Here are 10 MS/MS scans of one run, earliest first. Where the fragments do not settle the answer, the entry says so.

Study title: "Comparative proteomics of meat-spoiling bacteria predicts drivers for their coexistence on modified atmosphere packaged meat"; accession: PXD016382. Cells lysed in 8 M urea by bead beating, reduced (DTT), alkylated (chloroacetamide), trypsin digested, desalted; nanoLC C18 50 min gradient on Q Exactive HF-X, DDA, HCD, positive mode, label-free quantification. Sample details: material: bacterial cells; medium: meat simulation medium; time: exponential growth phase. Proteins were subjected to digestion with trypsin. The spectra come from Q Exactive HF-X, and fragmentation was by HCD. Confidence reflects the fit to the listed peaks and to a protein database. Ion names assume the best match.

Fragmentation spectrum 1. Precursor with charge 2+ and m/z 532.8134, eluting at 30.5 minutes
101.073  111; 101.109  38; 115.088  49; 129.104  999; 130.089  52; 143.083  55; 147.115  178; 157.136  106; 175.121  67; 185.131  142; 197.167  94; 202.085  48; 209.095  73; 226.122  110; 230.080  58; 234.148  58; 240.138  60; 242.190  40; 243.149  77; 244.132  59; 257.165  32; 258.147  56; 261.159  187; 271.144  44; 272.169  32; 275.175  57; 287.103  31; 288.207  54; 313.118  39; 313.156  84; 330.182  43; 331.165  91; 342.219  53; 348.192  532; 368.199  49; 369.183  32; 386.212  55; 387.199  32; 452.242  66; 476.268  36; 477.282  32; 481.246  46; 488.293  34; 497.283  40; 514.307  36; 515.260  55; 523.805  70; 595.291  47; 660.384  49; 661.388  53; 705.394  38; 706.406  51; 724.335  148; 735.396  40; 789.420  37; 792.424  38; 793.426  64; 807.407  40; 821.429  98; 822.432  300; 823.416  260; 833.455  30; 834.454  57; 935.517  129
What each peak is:
ion	m/z
y1+ +K	147.115
y2+ +Q	275.175
y7+	821.429
b2+ +KI	242.190
b6+	660.384
y1-H2O+	129.104
y1-NH3+	130.089
y2-H2O+	257.165
y2-NH3+	258.147
b7-NH3++	386.212
a1+	101.109
immonium Q	101.073
b6+ isotope	661.388
y7+ isotope	822.432
Candidate peptides:
1. KISSMLQQK at M+2 (70%)
2. other (30%)

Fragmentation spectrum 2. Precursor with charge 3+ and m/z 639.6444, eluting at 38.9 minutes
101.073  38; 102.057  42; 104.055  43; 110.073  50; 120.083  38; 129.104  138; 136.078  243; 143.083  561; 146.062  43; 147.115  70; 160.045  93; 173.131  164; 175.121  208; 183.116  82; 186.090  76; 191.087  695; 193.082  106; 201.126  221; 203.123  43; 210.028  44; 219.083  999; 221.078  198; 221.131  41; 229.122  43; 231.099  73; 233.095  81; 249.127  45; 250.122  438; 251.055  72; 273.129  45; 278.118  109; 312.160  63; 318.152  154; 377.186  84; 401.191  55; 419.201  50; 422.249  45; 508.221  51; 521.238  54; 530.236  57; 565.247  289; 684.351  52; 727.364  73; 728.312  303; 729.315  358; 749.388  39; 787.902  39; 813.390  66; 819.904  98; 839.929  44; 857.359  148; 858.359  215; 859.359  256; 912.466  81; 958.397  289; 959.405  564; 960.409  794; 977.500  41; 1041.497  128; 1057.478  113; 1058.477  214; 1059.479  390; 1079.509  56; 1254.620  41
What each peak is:
ion	m/z
y1+ +K	147.115
y3+ +M(ox)K	422.249
y5+ +FD	684.351
y6+ +E	813.390
y7+ +V	912.466
y8+ +E	1041.497
y10+ +NV	1254.620
y12++ +AQ	727.364
y14++ +GQ	819.904
b2+ +NY	278.118
y1-H2O+	129.104
y14-CH4SO++	787.902
a2+	250.122
immonium Q	101.073
immonium E	102.057
immonium M	104.055
immonium F	120.083
immonium Y	136.078
Candidate peptides:
1. NYGQAQNVEVEFDM(ox)KK at M+1 (98%)
Theoretical neutral mass: 1914.8782 Da; Backbone bonds with an ion: 9 of 15; From protein: Transcription termination/antitermination protein NusA (nusA, A0AAW8R895)

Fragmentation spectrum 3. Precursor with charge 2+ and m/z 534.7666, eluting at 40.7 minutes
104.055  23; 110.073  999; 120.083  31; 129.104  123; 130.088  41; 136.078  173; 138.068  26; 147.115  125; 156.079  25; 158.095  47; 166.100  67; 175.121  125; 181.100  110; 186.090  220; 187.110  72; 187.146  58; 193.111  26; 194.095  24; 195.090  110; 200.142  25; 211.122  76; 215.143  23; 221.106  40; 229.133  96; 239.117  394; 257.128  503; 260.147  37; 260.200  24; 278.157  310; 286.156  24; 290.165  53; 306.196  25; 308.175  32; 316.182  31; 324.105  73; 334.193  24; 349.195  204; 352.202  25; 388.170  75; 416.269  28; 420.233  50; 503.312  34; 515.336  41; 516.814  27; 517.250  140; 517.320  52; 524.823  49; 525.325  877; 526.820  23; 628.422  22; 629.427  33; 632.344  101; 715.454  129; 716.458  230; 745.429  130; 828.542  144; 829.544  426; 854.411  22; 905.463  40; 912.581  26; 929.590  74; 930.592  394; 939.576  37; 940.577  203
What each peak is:
ion	m/z
y1+ +R	175.121
y5+	517.320
y6+ +N(deam)	632.344
y7+ +I	745.429
y8+ +C(cam)	905.463
b2+ +YC(cam)	324.105
y1-NH3+	158.095
immonium Y	136.078
Candidate peptides:
1. YC(cam)IN(deam)SAALR (75%)
2. other (25%)

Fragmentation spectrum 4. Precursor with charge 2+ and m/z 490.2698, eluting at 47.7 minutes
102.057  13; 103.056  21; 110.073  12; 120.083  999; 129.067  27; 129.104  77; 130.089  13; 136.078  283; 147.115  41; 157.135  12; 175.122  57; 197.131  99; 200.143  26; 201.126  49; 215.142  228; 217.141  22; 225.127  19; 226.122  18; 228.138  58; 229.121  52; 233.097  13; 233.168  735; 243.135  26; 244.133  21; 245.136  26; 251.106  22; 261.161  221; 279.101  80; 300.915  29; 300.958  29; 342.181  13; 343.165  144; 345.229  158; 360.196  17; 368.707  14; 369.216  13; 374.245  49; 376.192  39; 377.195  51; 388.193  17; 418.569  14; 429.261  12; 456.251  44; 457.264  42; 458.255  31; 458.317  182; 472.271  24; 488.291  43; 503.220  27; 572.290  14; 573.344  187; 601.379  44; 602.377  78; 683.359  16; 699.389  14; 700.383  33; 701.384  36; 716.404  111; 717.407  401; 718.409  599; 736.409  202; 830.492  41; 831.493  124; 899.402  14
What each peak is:
ion	m/z
y1+ +R	175.122
y3+ +GI	345.229
y4+ +L	458.317
y5+ +D	573.344
y6+ +Y	736.409
y6++	368.707
b2+ +EI	243.135
y6-NH3++	360.196
y7-H2O+	831.493
b2-H2O+	225.127
b3-H2O+	388.193
b4-H2O+	503.220
a1+	102.057
a2+	215.142
immonium Y	136.078
Candidate peptides:
1. EIYDLGIR at M+1 (90%)
Theoretical neutral mass: 977.5182 Da; Backbone bonds with an ion: 5 of 7

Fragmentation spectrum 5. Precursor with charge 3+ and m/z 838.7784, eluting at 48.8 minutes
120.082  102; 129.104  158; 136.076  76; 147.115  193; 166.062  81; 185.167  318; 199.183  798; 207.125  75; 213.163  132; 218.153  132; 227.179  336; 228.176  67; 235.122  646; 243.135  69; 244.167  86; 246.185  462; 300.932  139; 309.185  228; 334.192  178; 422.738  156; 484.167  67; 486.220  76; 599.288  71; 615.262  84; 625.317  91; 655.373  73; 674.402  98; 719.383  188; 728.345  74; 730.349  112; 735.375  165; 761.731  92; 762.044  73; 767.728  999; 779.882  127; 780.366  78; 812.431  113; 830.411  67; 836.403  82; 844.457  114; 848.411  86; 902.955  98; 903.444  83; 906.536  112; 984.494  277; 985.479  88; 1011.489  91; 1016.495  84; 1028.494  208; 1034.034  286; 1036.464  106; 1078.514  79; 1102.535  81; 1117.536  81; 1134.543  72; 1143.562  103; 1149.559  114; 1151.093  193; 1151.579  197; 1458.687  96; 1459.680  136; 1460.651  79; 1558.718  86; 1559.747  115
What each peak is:
ion	m/z
y1+ +K	147.115
y2+ +V	246.185
y7+	844.457
y7++	422.738
y9+ +GD	1016.495
y10+ +T	1117.536
y17++	902.955
y18++ +Y	984.494
y19++ +V	1034.034
y20++ +H	1102.535
y20+++	735.375
y21++ +P	1151.093
y21+++	767.728
b2+ +VI	213.163
b21++	1134.543
y1-H2O+	129.104
a2+	185.167
PHV internal	334.192
immonium Y	136.076
Candidate peptides:
1. VIPHVYSSIIDATTGDTRPEDVK at M+1 (90%)
Theoretical neutral mass: 2512.2809 Da; Backbone bonds with an ion: 10 of 22

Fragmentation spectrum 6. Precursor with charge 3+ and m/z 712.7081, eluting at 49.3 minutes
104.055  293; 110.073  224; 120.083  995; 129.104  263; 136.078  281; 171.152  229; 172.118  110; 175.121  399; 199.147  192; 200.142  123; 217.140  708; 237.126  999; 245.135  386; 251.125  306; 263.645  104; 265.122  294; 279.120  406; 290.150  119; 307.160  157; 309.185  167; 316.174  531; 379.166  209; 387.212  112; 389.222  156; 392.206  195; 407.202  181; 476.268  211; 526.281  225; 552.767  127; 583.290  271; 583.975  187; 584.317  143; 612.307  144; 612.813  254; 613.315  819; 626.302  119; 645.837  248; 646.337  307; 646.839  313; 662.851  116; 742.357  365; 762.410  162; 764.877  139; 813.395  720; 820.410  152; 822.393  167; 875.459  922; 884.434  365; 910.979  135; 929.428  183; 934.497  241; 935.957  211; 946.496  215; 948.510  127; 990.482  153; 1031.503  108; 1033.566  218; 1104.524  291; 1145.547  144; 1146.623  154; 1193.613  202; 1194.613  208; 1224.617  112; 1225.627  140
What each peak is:
ion	m/z
y1+ +R	175.121
y15++	762.410
y17++ +PE	875.459
y18++ +A	910.979
y19++ +A	946.496
b2+ +MI	245.135
b3+ +A	316.174
b4+ +A	387.212
b6+ +PE	613.315
a2+	217.140
immonium M	104.055
immonium H	110.073
Candidate peptides:
1. MIAAPEGANDTHLQALAGLSR (80%)
2. other (20%)

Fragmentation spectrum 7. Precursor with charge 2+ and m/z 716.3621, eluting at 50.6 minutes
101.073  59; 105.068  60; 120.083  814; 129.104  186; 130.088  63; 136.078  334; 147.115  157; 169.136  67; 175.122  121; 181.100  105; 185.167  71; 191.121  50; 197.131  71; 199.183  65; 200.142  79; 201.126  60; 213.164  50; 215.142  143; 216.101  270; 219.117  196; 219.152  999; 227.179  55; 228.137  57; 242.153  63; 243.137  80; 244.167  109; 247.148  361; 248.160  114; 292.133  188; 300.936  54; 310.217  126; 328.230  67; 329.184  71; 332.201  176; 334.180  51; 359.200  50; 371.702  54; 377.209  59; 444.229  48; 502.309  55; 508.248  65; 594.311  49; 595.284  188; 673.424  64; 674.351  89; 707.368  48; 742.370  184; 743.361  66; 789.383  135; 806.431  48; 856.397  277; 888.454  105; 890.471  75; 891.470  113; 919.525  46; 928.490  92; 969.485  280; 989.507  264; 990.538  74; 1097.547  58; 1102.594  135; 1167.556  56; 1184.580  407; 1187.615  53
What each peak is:
ion	m/z
y1+ +K	147.115
y2+ +T	248.160
y3+ +E	377.209
y4+ +M	508.248
y5+ +S	595.284
y7+ +NF	856.397
y8+ +L	969.485
y9+ +Q	1097.547
y10+ +S	1184.580
b2+ +FV	247.148
b3+ +S	334.180
y1-H2O+	129.104
y1-NH3+	130.088
y3-H2O+	359.200
y10-NH3+	1167.556
b4-H2O+	444.229
a2+	219.152
LN-CO internal	200.142
SQ internal	216.101
LN internal	228.137
QL internal	242.153
SQL internal	329.184
immonium Q	101.073
immonium F	120.083
Candidate peptides:
1. FVSQLNFSMETK at M+1 (99%)
Theoretical neutral mass: 1429.6912 Da; Backbone bonds with an ion: 9 of 11; From protein: CCA-adding enzyme (cca, A0A7Z8G4R5)

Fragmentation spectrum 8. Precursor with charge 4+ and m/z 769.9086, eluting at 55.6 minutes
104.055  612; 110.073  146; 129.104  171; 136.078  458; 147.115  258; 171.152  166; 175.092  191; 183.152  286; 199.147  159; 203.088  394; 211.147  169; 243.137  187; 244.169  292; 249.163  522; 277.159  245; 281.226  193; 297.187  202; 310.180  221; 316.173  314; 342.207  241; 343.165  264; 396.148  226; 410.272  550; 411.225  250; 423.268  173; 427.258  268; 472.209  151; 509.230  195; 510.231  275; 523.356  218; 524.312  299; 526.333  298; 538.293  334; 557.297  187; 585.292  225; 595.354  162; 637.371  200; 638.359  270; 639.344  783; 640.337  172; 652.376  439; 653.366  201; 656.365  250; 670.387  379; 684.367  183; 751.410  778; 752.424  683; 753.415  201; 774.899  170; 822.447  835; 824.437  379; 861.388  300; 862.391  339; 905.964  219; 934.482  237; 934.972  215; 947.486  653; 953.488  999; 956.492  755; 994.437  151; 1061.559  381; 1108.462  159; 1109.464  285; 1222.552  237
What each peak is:
ion	m/z
y1+ +K	147.115
y2+ +Y	310.180
y3+ +L	423.268
y4+ +D	538.293
y5+ +V	637.371
y6+ +N	751.410
y7+ +A	822.447
y8+ +M	953.488
b2+ +YI	277.159
b13++	774.899
b14++ +V	824.437
b15++ +Y	905.964
b16++ +T	956.492
b18++ +PI	1061.559
y1-H2O+	129.104
b16-H2O++	947.486
a2+	249.163
IMA internal	316.173
immonium M	104.055
immonium H	110.073
immonium Y	136.078
Candidate peptides:
1. YITDKEISLGYQHVYTPIMANVDLYK at M+2 (90%)
Theoretical neutral mass: 3073.5471 Da; Backbone bonds with an ion: 13 of 25; From protein: Threonine--tRNA ligase (thrS, A0A2R7ZZW9)

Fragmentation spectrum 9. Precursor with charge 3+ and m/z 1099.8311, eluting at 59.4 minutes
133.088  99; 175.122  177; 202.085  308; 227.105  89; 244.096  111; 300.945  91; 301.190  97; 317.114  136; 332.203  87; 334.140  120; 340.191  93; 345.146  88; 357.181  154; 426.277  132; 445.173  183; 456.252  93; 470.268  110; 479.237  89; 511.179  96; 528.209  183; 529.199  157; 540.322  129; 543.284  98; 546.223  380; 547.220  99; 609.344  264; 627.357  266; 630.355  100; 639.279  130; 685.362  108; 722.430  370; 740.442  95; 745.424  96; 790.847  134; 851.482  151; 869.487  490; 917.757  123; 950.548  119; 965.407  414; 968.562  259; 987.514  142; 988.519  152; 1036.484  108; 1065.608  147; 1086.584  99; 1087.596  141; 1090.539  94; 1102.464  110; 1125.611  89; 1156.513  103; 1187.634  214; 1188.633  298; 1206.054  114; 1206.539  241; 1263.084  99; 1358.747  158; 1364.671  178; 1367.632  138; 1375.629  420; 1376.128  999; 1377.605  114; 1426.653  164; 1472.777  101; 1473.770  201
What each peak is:
ion	m/z
y1+ +R	175.122
y5+	639.279
y8+ +PND	965.407
y9+ +H	1102.464
y19++	1156.513
y23++	1375.629
b2+ +NS	202.085
b3+ +D	317.114
b4+ +Q	445.173
b5+ +T	546.223
b5-H2O+	528.209
b5-NH3+	529.199
b21-NH3++	1206.054
b22-NH3++	1263.084
PEI internal	340.191
DQT internal	345.146
EIVN internal	456.252
y23++ isotope	1376.128
Candidate peptides:
1. NSDQTPEIVNDLLFEEDSFHPNDEGYDR at M+2 (45%)
2. NSDQTPEIVN(deam)DLLFEEDSFHPNDEGYDR at M+1 (45%)
The 1 Da shift has two readings: isotope or deamidation.
From protein: Lipase (CKN69_10280, A0A7Z8G3K0)

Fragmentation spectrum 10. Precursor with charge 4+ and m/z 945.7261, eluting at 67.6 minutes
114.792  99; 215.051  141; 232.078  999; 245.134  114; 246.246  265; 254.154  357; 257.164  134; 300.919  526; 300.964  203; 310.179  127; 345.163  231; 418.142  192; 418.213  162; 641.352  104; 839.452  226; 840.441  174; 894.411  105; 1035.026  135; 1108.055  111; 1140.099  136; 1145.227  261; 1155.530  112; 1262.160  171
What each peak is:
ion	m/z
y2+ +YK	310.179
y20++	1035.026
y22++ +PI	1140.099
y24++ +PF	1262.160
b2+ +AC(cam)	232.078
b3+ +I	345.163
IM internal	245.134
Candidate peptides:
1. AC(cam)IPEESIHSMPFPITVNDVASAIMAADKIGSDYK at M+2 (60%)
2. other (40%)